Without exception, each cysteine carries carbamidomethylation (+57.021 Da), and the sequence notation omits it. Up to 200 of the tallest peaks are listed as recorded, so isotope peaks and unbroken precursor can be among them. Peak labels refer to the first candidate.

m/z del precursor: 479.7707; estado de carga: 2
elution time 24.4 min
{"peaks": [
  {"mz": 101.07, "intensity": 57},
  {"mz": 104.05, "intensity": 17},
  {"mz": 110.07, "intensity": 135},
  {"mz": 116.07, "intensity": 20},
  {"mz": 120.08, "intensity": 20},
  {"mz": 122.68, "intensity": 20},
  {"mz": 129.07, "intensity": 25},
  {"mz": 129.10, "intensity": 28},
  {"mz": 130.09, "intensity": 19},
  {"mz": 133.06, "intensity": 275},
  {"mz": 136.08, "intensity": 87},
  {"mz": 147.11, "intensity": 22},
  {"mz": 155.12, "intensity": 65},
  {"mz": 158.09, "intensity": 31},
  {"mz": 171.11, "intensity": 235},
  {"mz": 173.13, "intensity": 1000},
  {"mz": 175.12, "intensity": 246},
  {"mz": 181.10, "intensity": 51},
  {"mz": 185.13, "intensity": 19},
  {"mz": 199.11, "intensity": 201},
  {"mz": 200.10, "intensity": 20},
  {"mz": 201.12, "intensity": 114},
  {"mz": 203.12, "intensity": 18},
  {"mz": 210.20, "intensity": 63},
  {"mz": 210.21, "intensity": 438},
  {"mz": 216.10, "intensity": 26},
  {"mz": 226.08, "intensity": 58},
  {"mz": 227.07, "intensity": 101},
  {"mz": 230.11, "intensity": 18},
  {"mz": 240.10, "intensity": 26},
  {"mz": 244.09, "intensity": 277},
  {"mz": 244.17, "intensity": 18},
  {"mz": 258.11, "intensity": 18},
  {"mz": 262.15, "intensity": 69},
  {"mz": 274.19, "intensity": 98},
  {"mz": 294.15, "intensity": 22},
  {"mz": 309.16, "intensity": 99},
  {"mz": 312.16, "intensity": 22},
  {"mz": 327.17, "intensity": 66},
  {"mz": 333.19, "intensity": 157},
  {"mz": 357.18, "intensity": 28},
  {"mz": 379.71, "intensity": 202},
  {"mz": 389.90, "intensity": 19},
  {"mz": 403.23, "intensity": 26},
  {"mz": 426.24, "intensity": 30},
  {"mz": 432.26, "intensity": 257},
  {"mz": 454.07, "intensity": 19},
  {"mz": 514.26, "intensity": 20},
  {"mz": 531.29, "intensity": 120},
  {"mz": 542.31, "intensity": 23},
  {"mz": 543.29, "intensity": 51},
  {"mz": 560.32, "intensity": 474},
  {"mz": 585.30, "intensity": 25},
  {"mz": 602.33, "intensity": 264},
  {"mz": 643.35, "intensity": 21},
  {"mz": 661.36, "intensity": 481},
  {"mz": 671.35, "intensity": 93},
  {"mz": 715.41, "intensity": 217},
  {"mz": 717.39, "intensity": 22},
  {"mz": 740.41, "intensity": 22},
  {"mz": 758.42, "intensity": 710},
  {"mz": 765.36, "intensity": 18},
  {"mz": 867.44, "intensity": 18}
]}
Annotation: y1 = 175.12, y2 = 262.15, y3 = 333.19, y4 = 432.26, y5 = 560.32, y6 = 661.36, y7 = 758.42, y7^2 = 379.71, b2 = 201.12, y1-NH3 = 158.09, y5-H2O = 542.31, y5-NH3 = 543.29, y6-H2O = 643.35, y7-H2O = 740.41, a2 = 173.13, internal VA = 171.11, internal PT-H2O = 181.10, internal PT = 199.11, internal TQ = 230.11, internal PTQ-H2O = 309.16, internal PTQ = 327.17, internal PTQV = 426.24, immonium Q = 101.07
Candidates, best first:
#1 SLPTQVASR: near certain
Formula: C40H71N13O14
Explained intensity: 62%
Bond coverage: 7 of 8

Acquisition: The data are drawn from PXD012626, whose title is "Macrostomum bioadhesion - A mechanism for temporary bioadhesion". Sampled organism(s): Macrostomum lignano. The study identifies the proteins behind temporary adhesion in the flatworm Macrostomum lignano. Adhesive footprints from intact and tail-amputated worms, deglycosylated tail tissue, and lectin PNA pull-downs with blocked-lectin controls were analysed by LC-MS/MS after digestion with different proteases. Recorded for this sample: strain: DV1; material: tail tissue; extract: deglycosylated. Proteolysis: trypsin. Setup: Q Exactive, HCD.